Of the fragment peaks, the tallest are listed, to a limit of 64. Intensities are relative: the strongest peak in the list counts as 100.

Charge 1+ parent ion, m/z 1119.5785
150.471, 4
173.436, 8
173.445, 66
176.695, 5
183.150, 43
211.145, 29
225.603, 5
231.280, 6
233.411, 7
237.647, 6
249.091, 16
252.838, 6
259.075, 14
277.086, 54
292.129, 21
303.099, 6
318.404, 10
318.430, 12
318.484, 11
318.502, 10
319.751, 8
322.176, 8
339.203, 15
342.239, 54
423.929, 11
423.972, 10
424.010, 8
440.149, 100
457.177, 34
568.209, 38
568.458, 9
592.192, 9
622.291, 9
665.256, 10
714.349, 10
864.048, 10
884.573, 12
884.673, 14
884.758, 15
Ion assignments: a2+ 249.091, b2+ 277.086, QPI internal 339.203, y3+ 342.239, b3+ 440.149, b4+ 568.209, b5+ 665.256, b6-CH4SO+ 714.349
Candidate sequences: {"M[Oxidation]EYQPIPIL": "99%"}
PTMs: oxidation on M1
Molecular formula: C52H82N10O15S
Theoretical neutral mass: 1118.5682 Da
Precursor mass error: +2.7 ppm
Share of listed intensity explained: 41%
Source protein: RecQ-mediated genome instability protein 1 (RMI1, Q9H9A7)
Protein positions: 149-157

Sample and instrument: The sample was taken from Homo sapiens. The workflow contained no protease digestion step. Data acquired on Orbitrap Fusion.